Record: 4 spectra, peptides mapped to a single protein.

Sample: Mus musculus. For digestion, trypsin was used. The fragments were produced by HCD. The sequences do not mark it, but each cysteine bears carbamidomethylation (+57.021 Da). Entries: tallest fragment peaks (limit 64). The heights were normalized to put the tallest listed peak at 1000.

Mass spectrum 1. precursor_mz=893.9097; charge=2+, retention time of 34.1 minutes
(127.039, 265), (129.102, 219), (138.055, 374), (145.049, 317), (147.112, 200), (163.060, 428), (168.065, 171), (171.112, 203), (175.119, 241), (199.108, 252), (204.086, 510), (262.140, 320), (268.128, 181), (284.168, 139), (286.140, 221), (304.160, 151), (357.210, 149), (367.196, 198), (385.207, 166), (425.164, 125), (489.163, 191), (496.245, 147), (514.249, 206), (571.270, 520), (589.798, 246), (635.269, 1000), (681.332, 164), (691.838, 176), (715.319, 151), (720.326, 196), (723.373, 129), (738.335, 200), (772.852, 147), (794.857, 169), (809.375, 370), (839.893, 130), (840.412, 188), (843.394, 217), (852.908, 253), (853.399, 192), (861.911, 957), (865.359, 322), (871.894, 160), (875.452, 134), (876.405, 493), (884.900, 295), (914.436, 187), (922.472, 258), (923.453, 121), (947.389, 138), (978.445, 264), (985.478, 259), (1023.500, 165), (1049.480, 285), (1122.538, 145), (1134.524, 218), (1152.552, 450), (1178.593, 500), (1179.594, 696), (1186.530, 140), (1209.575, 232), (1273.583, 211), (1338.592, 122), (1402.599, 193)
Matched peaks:
147.112  y1 +K
262.140  y2 +D
635.269  y5 +PM[Oxidation]E
865.359  y7 +TE
978.445  y8 +L
1049.480  y9 +A
1186.530  y10 +H
1273.583  y11 +S
1402.599  y12 +E
794.857  y14++ +SV
843.394  y15++ +P
199.108  b2 +TP
286.140  b3 +S
385.207  b4 +V
514.249  b5 +E
738.335  b7 +SH
809.375  b8 +A
922.472  b9 +L
1023.500  b10 +T
1152.552  b11 +E
129.102  y1-H2O
571.270  y5-CH4SO
985.478  y9-CH4SO
1122.538  y10-CH4SO
1209.575  y11-CH4SO
268.128  b3-H2O
367.196  b4-H2O
496.245  b5-H2O
720.326  b7-H2O
1134.524  b11-H2O
171.112  a2
357.210  a4
861.911  prec-CH4SO++
884.900  prec-H2O++
489.163  internal PM[Oxidation]ED
Assignment: TPSVESHALTEPM[Oxidation]EDK
ID confidence: 0.99

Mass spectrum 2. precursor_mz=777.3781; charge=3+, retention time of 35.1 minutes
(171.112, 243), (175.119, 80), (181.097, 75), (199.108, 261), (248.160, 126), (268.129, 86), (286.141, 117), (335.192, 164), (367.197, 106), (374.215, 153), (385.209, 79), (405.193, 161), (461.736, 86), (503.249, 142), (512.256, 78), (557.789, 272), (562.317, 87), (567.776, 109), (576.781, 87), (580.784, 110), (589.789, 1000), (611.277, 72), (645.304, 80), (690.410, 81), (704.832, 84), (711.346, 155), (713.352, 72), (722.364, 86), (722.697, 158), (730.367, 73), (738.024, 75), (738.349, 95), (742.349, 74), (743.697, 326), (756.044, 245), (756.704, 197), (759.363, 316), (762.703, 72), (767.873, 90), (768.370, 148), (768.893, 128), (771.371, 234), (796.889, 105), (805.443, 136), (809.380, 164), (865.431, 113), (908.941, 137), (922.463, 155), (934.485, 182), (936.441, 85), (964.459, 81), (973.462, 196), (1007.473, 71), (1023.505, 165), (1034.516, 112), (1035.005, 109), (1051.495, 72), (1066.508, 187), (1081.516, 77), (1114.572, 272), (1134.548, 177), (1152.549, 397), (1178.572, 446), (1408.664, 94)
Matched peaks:
248.160  y2 +TK
335.192  y3 +S
562.317  y5 +NI
690.410  y6 +K
805.443  y7 +D
934.485  y8 +E
1081.516  y9 +M[Oxidation]
1178.572  y10 +P
589.789  y10++
1408.664  y12 +TE
704.832  y12++
796.889  y14++ +AL
865.431  y15++ +H
908.941  y16++ +S
973.462  y17++ +E
1066.508  y19++ +SV
711.346  y19+++
743.697  y20+++ +P
199.108  b2 +TP
286.141  b3 +S
385.209  b4 +V
738.349  b7 +ESH
809.380  b8 +A
405.193  b8++
922.463  b9 +L
461.736  b9++
1023.505  b10 +T
512.256  b10++
1152.549  b11 +E
576.781  b11++
1114.572  y10-CH4SO
557.789  y10-CH4SO++
580.784  y10-H2O++
645.304  y11-H2O++
964.459  y17-H2O++
1034.516  y19-CH4SO++
181.097  b2-H2O
268.129  b3-H2O
367.197  b4-H2O
503.249  b10-H2O++
1134.548  b11-H2O
567.776  b11-H2O++
171.112  a2
756.044  prec-CH4SO+++
771.371  prec-H2O+++
Assignment: TPSVESHALTEPM[Oxidation]EDKNISTK
ID confidence: 0.99

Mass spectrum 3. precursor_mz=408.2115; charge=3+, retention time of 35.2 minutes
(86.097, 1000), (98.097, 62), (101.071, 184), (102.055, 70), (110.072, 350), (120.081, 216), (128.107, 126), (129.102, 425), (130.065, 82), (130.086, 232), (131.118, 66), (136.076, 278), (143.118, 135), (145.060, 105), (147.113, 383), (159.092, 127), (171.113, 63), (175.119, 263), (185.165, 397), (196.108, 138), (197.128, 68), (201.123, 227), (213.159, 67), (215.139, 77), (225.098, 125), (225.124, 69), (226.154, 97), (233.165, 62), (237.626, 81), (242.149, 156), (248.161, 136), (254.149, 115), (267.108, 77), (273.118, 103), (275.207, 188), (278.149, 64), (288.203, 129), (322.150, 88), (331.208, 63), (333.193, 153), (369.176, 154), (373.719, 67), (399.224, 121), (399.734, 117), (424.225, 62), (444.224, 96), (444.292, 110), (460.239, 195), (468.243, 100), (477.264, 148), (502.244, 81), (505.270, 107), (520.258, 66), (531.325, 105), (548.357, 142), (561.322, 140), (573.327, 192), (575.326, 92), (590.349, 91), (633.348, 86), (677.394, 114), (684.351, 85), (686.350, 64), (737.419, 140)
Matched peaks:
147.113  y1 +K
333.193  y2 +W
575.326  y4 +LE
225.098  b2 +SH
322.150  b3 +P
520.258  b5 +PT
129.102  y1-H2O
130.086  y1-NH3
444.224  y3-H2O
686.350  y5-NH3
502.244  b5-H2O
86.097  Imm-L/I
101.071  Imm-Q
102.055  Imm-E
110.072  Imm-H
159.092  Imm-W
Assignment: SHPPTQLEWK
ID confidence: 0.99

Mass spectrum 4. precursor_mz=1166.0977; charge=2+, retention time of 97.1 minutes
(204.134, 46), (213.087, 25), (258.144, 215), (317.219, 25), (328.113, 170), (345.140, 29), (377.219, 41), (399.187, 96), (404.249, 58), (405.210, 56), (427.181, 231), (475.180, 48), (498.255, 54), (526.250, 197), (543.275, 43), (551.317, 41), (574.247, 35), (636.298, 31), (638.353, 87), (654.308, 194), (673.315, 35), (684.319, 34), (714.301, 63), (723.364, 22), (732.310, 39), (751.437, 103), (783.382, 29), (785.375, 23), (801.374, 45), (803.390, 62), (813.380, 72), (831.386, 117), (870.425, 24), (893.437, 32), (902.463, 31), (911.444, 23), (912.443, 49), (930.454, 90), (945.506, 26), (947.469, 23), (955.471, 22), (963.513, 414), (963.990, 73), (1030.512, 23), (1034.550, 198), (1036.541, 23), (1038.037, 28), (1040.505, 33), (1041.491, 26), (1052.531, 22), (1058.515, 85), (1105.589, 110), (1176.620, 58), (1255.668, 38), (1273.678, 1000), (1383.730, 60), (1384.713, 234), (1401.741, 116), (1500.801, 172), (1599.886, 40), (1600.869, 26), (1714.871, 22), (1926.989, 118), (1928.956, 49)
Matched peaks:
204.134  y2 +GK
317.219  y3 +L
404.249  y4 +S
551.317  y5 +F
638.353  y6 +S
751.437  y7 +L
963.513  y9 +PD
1034.550  y10 +A
1105.589  y11 +A
1176.620  y12 +A
1273.678  y13 +P
1401.741  y14 +Q
1500.801  y15 +V
1599.886  y16 +V
1926.989  y19 +PDD
963.990  y19++
258.144  b3 +SGL
405.210  b4 +F
732.310  b7 +PDD
831.386  b8 +V
930.454  b9 +V
1058.515  b10 +Q
945.506  y9-H2O
1255.668  y13-H2O
1383.730  y14-H2O
1384.713  y14-NH3
955.471  y19-NH3++
714.301  b7-H2O
813.380  b8-H2O
912.443  b9-H2O
1040.505  b10-H2O
1041.491  b10-NH3
377.219  a4
803.390  a8
902.463  a9
1030.512  a10
213.087  internal PD
328.113  internal PDD
427.181  internal PDDV
475.180  internal FPDD
526.250  internal PDDVV
654.308  internal PDDVVQ
Assignment: SGLFPDDVVQPAAAPDLSFSLGK
ID confidence: 0.99

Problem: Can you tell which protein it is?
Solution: Myosin XVB (Myo15b, I7HPW8).